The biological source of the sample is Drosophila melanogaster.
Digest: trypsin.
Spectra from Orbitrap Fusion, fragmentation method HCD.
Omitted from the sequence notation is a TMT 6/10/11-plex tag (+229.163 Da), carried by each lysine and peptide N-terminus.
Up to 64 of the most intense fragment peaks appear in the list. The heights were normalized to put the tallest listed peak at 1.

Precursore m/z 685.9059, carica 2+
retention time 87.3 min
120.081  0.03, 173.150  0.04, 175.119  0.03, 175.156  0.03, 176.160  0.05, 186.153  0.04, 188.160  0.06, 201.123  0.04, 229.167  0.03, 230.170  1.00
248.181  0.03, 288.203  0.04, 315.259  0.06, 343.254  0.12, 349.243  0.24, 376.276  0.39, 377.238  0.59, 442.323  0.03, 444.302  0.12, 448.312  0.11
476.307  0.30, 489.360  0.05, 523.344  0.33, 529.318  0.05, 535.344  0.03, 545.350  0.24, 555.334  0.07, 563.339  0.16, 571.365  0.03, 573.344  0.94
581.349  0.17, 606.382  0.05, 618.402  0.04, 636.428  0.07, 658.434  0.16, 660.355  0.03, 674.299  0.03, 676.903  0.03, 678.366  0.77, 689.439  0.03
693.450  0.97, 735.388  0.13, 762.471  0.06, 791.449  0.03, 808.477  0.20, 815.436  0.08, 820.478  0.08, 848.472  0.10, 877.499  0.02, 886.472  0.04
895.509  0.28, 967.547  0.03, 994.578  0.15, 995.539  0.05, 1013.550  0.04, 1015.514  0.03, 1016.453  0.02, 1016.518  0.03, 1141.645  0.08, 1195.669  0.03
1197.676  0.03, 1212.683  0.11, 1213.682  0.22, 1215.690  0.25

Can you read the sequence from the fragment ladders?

The precursor is at m/z 685.9059, its charge is 2+, and its neutral mass is 1369.797 Da.

The y series goes from the C-terminus, and its starting value is water plus a proton (19.018):
y1 376.276: +357.258 = K(+229.16)
y2 523.344: +147.068 = F
y3 636.428: +113.084 = L/I
y4 693.450: +57.022 = G
y5 808.477: +115.027 = D
y6 895.509: +87.032 = S
y7 994.578: +99.069 = V
Delta (MH+ - last y): 376.23 = F with the terminal +229.16

The b ions, taken from the N-terminus, build up from a proton (1.007):
b1 377.238: +376.231 = F with the terminal +229.16
b2 476.307: +99.069 = V
b3 563.339: +87.032 = S
b4 678.366: +115.027 = D
b5 735.388: +57.022 = G
b6 848.472: +113.084 = L/I
b7 995.539: +147.067 = F
Remaining mass between the last b ion and MH+ - H2O: 357.25 = K(+229.16)

The matched peptide reads FVSDGIFK and has a calculated mass of 1369.801 Da. The ladders do not distinguish L from I.

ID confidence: 99%
Fragment ions:
120.081 → imm. F
230.170 → intact tag
349.243 → a1
376.276 → y1
377.238 → b1
448.312 → a2
476.307 → b2
523.344 → y2
535.344 → a3
563.339 → b3
636.428 → y3
660.355 → b4-H2O
676.903 → p-H2O^2
678.366 → b4
693.450 → y4
735.388 → b5
791.449 → y5-NH3
808.477 → y5
820.478 → a6
848.472 → b6
877.499 → y6-H2O
895.509 → y6
967.547 → a7
994.578 → y7
995.539 → b7